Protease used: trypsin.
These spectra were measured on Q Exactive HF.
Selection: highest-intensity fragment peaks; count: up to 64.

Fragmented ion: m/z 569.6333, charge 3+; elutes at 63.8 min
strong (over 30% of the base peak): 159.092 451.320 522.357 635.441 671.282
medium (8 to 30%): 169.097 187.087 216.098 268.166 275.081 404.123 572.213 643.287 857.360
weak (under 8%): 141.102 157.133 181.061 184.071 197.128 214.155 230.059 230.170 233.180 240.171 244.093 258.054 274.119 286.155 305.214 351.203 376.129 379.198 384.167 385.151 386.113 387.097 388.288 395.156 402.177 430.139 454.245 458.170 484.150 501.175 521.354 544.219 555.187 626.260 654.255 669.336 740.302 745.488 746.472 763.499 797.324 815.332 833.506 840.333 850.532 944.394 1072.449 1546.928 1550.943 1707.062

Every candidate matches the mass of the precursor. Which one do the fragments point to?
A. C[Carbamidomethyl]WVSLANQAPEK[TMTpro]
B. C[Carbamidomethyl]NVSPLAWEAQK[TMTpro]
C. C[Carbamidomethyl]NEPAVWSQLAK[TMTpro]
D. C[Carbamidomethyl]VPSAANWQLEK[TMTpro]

Candidate C: C[Carbamidomethyl]NEPAVWSQLAK[TMTpro].

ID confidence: 99%
Fragment matches: {"y2": 522.357, "imm W": 159.092, "y1": 451.320, "b6": 671.282, "y3": 635.441, "b3": 404.123, "b5": 572.213, "b2": 275.081, "int. SQ": 216.098, "int. PAV": 268.166, "a6": 643.287, "int. PA": 169.097, "b7": 857.360, "b6-NH3": 654.255, "y4-NH3": 746.472, "b5-NH3": 555.187, "y5": 850.532, "intact tag": 305.214, "y4-H2O": 745.488, "b2-NH3": 258.054, "y4": 763.499, "int. WS": 274.119, "b3-NH3": 387.097, "int. WSQ-H2O": 384.167, "int. PA-CO": 141.102, "b4": 501.175, "int. WSQ": 402.177, "int. PAVW": 454.245, "b8": 944.394, "b9": 1072.449, "int. VW": 286.155, "a3": 376.129, "b7-NH3": 840.333, "b4-NH3": 484.150, "y5-NH3": 833.506, "b3-H2O": 386.113, "int. NE": 244.093, "a5": 544.219, "int. PAVWSQ": 669.336}